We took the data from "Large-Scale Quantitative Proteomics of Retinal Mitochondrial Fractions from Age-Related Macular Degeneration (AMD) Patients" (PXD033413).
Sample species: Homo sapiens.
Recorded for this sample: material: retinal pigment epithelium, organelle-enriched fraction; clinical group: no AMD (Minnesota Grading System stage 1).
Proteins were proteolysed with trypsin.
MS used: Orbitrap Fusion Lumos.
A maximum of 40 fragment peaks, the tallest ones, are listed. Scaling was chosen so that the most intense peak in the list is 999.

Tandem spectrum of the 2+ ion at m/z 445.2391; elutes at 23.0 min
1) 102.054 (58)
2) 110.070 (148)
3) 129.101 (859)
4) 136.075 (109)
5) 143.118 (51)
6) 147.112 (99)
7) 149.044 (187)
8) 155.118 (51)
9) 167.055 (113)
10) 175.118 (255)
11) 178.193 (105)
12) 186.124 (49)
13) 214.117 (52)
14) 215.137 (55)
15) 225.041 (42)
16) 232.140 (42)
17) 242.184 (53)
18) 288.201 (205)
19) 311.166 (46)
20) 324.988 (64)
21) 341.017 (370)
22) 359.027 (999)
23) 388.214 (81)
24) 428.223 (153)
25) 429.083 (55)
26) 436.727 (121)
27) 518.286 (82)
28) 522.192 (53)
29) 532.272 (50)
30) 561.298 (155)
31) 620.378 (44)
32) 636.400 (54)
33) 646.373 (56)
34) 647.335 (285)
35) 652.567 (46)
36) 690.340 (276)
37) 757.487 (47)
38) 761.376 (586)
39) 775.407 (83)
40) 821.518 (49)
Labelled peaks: 102.054 is imm E; 175.118 is y1; 311.166 is b3-H2O; 436.727 is p-NH3(2+); 561.298 is y4; 690.340 is y5; 761.376 is y6
Call: KAEEKER (high)
Modified residues: none; Error: -3.2 ppm; Intensity explained: 24%; Backbone bonds with an ion: 4 of 6; Order taken from the database: E4-E6